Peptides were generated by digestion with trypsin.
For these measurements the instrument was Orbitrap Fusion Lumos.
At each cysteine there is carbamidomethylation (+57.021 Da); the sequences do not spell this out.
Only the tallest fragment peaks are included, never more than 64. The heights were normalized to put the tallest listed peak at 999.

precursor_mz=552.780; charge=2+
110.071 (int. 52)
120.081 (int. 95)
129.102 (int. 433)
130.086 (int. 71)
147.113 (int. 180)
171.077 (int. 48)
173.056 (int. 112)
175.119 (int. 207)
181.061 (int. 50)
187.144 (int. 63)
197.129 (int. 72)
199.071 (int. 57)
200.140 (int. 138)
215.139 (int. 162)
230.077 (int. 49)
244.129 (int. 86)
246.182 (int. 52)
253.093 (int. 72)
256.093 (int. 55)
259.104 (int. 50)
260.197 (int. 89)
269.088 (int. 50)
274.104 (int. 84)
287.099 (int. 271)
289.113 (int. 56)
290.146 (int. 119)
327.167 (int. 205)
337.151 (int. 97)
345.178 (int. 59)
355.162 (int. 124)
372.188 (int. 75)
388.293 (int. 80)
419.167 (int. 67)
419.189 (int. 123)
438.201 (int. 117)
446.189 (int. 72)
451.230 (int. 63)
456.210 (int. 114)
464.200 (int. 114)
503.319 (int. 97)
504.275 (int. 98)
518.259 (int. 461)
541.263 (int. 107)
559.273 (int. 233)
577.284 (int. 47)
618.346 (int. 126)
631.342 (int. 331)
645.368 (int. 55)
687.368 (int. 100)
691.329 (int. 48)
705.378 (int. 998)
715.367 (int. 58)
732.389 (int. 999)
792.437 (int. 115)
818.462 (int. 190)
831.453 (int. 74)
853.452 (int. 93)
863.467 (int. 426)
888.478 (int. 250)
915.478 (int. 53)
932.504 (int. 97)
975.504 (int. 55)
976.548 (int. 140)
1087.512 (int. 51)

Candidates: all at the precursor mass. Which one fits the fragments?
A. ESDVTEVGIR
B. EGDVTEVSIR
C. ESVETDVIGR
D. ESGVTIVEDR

D fits best.

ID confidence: confident
Assigned peaks:
- 175.119: y1 +R
- 290.146: y2 +D
- 419.189: y3 +E
- 518.259: y4 +V
- 631.342: y5 +I
- 732.389: y6 +T
- 831.453: y7 +V
- 888.478: y8 +G
- 975.504: y9 +S
- 274.104: b3 +ESG
- 715.367: y6-NH3
- 199.071: b2-H2O
- 256.093: b3-H2O
- 355.162: b4-H2O
- 456.210: b5-H2O
- 244.129: internal SGV
- 345.178: internal SGVT